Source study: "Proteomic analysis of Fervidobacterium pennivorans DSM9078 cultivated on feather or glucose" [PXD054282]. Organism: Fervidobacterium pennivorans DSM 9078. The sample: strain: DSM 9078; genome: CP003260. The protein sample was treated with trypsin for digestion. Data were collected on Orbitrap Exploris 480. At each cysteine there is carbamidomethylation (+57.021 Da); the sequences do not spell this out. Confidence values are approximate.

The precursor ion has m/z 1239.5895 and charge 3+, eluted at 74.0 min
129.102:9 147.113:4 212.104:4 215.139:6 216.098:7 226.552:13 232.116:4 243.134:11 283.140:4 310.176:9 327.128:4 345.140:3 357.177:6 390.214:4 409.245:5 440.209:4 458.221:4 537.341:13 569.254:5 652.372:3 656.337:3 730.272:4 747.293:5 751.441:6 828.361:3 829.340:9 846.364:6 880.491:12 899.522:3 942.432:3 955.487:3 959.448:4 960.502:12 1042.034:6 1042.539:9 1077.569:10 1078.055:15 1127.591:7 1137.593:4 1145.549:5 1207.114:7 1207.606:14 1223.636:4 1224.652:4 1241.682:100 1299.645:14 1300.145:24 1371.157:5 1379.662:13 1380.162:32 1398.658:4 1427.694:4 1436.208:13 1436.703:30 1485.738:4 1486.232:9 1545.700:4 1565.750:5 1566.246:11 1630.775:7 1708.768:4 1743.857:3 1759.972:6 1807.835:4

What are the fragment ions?
129.102 is y1-H2O, 147.113 is y1, 215.139 is a2, 243.134 is b2, 310.176 is y2, 327.128 is internal-ENT-H2O, 345.140 is internal-ENT, 357.177 is b3, 409.245 is y3, 440.209 is b4-H2O, 458.221 is b4, 537.341 is y4, 569.254 is b5-H2O, 652.372 is y5, 730.272 is b6-NH3, 747.293 is b6, 751.441 is y6, 828.361 is b7-H2O, 829.340 is b7-NH3, 846.364 is b7, 880.491 is y16++, 942.432 is b8-NH3, 959.448 is b8, 960.502 is y17++, 1042.034 is y18++, 1042.539 is y18++ iso1, 1077.569 is y19++, 1207.114 is y21++, 1207.606 is y21++ iso1, 1299.645 is y23++, 1300.145 is y23++ iso1, 1371.157 is y24-NH3++, 1379.662 is y24++, 1380.162 is y24++ iso1, 1427.694 is y25-NH3++, 1436.208 is y25++, 1436.703 is y25++ iso1, 1485.738 is y26++, 1486.232 is y26++ iso1, 1565.750 is y27++, 1566.246 is y27++ iso1, 1759.972 is y16

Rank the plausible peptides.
{"LENTECVLCGQCVAYCPTGALAIRNDVDKVYK": "99%"}

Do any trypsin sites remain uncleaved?
The chain stayed uncut after R24 and K29, which makes 2.